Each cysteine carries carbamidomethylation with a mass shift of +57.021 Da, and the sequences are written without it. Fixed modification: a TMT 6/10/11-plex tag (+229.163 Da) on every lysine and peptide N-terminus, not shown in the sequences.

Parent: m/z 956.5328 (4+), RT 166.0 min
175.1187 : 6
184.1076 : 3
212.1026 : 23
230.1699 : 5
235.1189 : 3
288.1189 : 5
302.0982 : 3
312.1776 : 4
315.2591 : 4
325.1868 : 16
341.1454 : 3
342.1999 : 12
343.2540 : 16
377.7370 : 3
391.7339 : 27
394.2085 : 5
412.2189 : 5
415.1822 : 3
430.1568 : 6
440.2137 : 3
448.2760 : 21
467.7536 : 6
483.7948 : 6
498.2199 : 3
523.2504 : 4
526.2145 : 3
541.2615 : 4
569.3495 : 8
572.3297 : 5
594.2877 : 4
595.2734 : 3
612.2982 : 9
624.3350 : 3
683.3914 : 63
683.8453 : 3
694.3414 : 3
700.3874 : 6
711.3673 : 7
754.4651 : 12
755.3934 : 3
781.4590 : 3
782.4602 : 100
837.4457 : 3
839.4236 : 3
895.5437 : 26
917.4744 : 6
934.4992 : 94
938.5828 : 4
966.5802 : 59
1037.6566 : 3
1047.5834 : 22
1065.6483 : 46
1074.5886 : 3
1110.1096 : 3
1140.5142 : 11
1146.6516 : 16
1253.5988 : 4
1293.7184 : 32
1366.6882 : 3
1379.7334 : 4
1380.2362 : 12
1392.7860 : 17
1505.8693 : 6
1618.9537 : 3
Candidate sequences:
  LPENVIAVPNLSEAVQDADLLVFVIPHQFIHR: 99%
Modified residues: only the fixed ones | Formula: C174[13C]4H281N44[15N]O48 | Matched intensity: 85% | Bond coverage: 19 of 31 | Neutral mass: 3822.102 Da | Order not shown by the fragments: P2-E3, P9-D19, F29-I30
Annotation:
175.1187 : 6 "y(1)"
184.1076 : 3 "internal-PN-CO"
212.1026 : 23 "internal-PN"
230.1699 : 5 "cleaved tag"
235.1189 : 3 "internal-PH"
288.1189 : 5 "internal-SEA"
302.0982 : 3 "internal-DAD"
312.1776 : 4 "y(2)"
315.2591 : 4 "a(1)"
325.1868 : 16 "internal-PNL"
341.1454 : 3 "internal-PEN"
342.1999 : 12 "internal-DLL"
343.2540 : 16 "b(1)"
377.7370 : 3 "unknown"
391.7339 : 27 "unknown"
394.2085 : 5 "unknown"
412.2189 : 5 "internal-PNLS"
415.1822 : 3 "internal-DADL"
430.1568 : 6 "internal-QDAD"
440.2137 : 3 "internal-PENV"
448.2760 : 21 "unknown"
467.7536 : 6 "y(7)²⁺"
483.7948 : 6 "unknown"
498.2199 : 3 "unknown"
523.2504 : 4 "unknown"
526.2145 : 3 "unknown"
541.2615 : 4 "internal-PNLSE"
569.3495 : 8 "b(3)"
572.3297 : 5 "y(4)"
594.2877 : 4 "unknown"
595.2734 : 3 "unknown"
612.2982 : 9 "internal-PNLSEA"
624.3350 : 3 "internal-PENVIA"
683.3914 : 63 "b(4)"
683.8453 : 3 "unknown"
694.3414 : 3 "unknown"
700.3874 : 6 "y(5)"
711.3673 : 7 "unknown"
754.4651 : 12 "a(5)"
755.3934 : 3 "unknown"
781.4590 : 3 "unknown"
782.4602 : 100 "b(5)"
837.4457 : 3 "y(6)"
839.4236 : 3 "unknown"
895.5437 : 26 "b(6)"
917.4744 : 6 "y(7)-NH3"
934.4992 : 94 "y(7)"
938.5828 : 4 "a(7)"
966.5802 : 59 "b(7)"
1037.6566 : 3 "a(8)"
1047.5834 : 22 "y(8)"
1065.6483 : 46 "b(8)"
1074.5886 : 3 "unknown"
1110.1096 : 3 "unknown"
1140.5142 : 11 "unknown"
1146.6516 : 16 "y(9)"
1253.5988 : 4 "unknown"
1293.7184 : 32 "y(10)"
1366.6882 : 3 "unknown"
1379.7334 : 4 "y(24)²⁺"
1380.2362 : 12 "y(24)²⁺ isotope"
1392.7860 : 17 "y(11)"
1505.8693 : 6 "y(12)"
1618.9537 : 3 "y(13)"

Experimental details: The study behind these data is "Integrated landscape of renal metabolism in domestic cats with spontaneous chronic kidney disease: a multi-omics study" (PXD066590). The biological source of the sample is Felis catus. Sample conditions: material: kidney medulla. Enzyme: trypsin. The data come from Orbitrap Fusion Lumos.